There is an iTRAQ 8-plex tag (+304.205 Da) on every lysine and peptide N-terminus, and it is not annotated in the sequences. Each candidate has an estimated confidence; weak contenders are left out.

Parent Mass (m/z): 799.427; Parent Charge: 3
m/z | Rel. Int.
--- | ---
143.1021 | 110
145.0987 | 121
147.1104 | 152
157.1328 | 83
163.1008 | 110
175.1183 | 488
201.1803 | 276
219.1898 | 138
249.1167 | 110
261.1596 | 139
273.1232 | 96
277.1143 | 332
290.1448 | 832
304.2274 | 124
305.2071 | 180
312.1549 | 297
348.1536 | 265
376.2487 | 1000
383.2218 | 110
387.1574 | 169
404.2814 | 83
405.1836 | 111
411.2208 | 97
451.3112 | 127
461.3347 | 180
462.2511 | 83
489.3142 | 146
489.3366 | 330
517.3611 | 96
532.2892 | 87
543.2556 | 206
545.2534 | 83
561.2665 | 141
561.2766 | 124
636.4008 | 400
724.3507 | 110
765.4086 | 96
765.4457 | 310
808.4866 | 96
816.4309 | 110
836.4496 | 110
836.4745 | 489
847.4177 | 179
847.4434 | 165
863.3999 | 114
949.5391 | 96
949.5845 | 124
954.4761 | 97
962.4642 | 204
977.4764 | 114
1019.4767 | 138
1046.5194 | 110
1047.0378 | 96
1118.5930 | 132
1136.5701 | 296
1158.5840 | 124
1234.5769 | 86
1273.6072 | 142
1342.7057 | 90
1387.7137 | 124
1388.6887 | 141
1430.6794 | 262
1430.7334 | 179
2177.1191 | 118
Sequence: AIFEALPVDVTFIDRDDR
P(correct): 99%
PTMs: only the fixed ones; Elemental formula: C101[13C]7H170N27[15N]O33; Cleavages seen: 10 of 17; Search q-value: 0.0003; Protein match: Diguanylate cyclase (TEU_08370, A0A097QV52); Species: Thermococcus eurythermalis; Residues whose order the peaks leave open: P7-D9, V10-D14, R15-D16
Peak labels:
y1	175.12
IF internal	261.16
y2-NH3	273.12
y2	290.14
PVD internal	312.15
FEA internal	348.15
b1	376.25
y3-H2O	387.16
EALP internal	411.22
a2	461.33
b2	489.34
FIDR internal	532.29
y4-H2O	543.26
y4	561.28
b3	636.40
y12²⁺	724.35
b4	765.45
a5	808.49
y14²⁺	816.43
b5	836.47
y16²⁺	954.48
y8-H2O	1019.48
y9	1136.57
y10-NH3	1234.58
y12-NH3	1430.68

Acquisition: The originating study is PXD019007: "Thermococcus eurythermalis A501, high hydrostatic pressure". Biological source: Thermococcus eurythermalis. Experimental condition: strain: A501; material: cells; medium: Thermococcales rich medium; genome: CP008887-CP008888. Proteins were digested with trypsin. Measured on TripleTOF 5600.